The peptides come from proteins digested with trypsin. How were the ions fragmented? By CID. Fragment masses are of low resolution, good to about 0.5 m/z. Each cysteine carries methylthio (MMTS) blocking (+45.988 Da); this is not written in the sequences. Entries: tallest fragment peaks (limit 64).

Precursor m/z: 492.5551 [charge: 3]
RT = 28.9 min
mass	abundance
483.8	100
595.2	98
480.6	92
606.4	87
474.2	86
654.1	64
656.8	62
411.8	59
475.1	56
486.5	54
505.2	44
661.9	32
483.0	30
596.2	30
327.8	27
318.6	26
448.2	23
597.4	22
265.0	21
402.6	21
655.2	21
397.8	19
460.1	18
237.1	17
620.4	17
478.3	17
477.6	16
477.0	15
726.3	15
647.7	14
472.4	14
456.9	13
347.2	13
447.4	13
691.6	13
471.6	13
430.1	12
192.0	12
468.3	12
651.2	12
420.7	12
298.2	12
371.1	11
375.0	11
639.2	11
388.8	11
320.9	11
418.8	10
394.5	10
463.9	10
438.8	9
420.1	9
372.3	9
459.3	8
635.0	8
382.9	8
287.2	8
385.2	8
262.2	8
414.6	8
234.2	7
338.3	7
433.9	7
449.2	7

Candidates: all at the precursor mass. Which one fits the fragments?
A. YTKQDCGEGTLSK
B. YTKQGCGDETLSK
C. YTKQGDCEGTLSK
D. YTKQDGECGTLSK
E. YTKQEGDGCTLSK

D
Match counts for b and y ions: 12 for A, 9 for B, 10 for C, 14 for D and 12 for E.

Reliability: 0.99
Annotated peaks: y2 234.2, y4 448.2, y5 505.2, y6 654.1, y6(2+) 327.8, y8(2+) 420.7, y9(2+) 478.3, y11(2+) 606.4, y12(2+) 656.8, b2 265.0, b7(2+) 411.8, y4-H2O 430.1, b6-H2O(2+) 338.3, a2 237.1, b5(2+) or y6-H2O(2+) 318.6, y3 or b6(2+) 347.2, y4 isotope 449.2, y6 isotope 655.2